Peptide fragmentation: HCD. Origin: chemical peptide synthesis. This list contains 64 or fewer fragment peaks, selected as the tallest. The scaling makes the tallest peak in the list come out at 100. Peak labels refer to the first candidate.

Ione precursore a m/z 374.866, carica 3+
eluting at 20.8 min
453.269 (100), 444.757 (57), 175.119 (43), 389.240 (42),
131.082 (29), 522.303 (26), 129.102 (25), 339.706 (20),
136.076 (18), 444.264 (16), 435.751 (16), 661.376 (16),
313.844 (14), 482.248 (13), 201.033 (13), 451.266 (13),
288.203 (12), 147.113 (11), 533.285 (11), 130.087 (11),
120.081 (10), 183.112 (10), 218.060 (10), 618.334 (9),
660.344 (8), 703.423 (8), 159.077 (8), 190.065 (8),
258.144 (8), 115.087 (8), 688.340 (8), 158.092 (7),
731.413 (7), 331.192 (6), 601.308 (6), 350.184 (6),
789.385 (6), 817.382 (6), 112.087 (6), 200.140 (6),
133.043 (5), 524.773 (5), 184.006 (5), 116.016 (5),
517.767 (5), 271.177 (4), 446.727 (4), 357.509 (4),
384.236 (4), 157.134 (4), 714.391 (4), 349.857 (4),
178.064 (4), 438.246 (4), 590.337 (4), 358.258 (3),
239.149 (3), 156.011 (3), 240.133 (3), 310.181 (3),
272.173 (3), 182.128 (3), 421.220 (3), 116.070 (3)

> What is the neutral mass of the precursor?
Using (m/z − 1.00728) × 3, the mass is 1121.576 Da.

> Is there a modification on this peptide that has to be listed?
Yes, carbamidomethylation on C2.

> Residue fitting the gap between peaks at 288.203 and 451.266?
That is a gap of 163.063, so it matches tyrosine (Y) (residue mass 163.063).

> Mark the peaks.
175.119: y1 +R
288.203: y2 +I
451.266: y3 +Y
522.303: y4 +A
339.706: y5^2 +R
389.240: y6^2 +V
453.269: y7^2 +Q
533.285: y8^2 +C(cam)
218.060: b2 +GC(cam)
158.092: y1-NH3
271.177: y2-NH3
661.376: y5-NH3
331.192: y5-NH3^2
444.757: y7-NH3^2
524.773: y8-NH3^2
817.382: b7-H2O
190.065: a2
384.236: int QVR
112.087: imm R-NH3
133.043: imm C(cam)
136.076: imm Y

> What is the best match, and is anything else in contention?
  GC(cam)QVRAYIR (confidence 99%)

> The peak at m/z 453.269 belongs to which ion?
The ion observed at m/z 453.269 is y7^2. It represents the last 7 residues (QVRAYIR), charge 2+.